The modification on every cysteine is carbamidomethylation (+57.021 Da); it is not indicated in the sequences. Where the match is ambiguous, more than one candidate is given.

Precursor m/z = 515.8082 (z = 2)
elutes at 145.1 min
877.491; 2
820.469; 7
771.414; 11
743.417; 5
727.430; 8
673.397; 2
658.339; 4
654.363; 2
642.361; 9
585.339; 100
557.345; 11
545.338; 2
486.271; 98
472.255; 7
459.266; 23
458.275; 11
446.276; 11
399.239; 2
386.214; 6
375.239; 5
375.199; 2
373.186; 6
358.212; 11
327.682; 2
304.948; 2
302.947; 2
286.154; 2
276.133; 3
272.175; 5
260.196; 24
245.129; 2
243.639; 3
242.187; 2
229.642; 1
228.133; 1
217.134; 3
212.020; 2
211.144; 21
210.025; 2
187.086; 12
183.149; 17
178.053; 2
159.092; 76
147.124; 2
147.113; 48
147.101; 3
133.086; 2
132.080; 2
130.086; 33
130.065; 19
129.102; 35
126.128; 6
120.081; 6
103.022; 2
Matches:
1. PIFVQWLK [85%]
2. PIFQVWLK [5%]
Modified residues: none
Calculated monoisotopic mass: 1029.6011 Da
Share of listed intensity explained: 61%
Bonds covered: 5 of 7
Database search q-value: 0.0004
From protein: Titin (TTN, Q8WZ42)
Residues: 6565-6572
Taxon: Homo sapiens
Observed mass: 1029.602 Da
Peptide ends: one end was not made by the enzyme
Annotation (best match): 120.081 F immonium, 129.102 y1-H2O, 130.086 y1-NH3, 147.113 y1, 159.092 W immonium, 183.149 a2, 211.144 b2, 228.133 internal-VQ, 242.187 y2-H2O, 260.196 y2, 358.212 b3, 375.199 internal-FVQ, 446.276 y3, 557.345 a5, 585.339 b5, 673.397 y5, 771.414 b6, 820.469 y6

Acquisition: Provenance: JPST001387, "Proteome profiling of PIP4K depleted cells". Taxonomy: Homo sapiens. Recorded for this sample: strain: U2OS; material: cells. Digestion: trypsin. Instrument: Q Exactive.